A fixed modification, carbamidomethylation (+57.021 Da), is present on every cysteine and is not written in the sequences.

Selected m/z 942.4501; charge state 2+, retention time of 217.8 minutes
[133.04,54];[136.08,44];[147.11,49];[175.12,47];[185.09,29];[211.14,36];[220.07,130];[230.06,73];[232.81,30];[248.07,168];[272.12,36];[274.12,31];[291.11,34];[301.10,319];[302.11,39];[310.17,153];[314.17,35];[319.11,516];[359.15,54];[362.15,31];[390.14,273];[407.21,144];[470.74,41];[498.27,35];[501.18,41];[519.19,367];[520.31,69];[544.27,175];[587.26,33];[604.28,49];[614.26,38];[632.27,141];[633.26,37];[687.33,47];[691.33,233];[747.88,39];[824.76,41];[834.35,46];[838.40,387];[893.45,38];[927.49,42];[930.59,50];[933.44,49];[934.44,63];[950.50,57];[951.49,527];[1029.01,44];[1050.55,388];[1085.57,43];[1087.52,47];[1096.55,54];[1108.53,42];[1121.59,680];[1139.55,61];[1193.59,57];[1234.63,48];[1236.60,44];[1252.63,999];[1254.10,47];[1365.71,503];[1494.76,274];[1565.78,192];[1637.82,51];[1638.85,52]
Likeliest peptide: CSAAEIMAVLFFHTMR
P(correct): 99%
Modifications: only the fixed ones
Calculated monoisotopic mass: 1882.8892 Da
Error: -1.9 ppm
Species: Homo sapiens
Neutral mass: 1882.886 Da
Residues the ladder does not order: C1-S2, T14-M15
Matched peaks:
133.04	a1
175.12	y1
220.07	a2
230.06	b2-H2O
248.07	b2
272.12	internal AAE
291.11	a3
301.10	b3-H2O
314.17	internal AEI
319.11	b3
359.15	internal SAAE
362.15	a4
390.14	b4
407.21	y3
501.18	b5-H2O
519.19	b5
544.27	y4
604.28	a6
614.26	b6-H2O
632.27	b6
691.33	y5
747.88	y12(2+)
834.35	b8
838.40	y6
933.44	p-H2O(2+)
951.49	y7
1050.55	y8
1121.59	y9
1252.63	y10
1365.71	y11
1494.76	y12
1565.78	y13

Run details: Organism of origin: Homo sapiens. Sample details: strain: LoVo. Note that fragmentation was by HCD.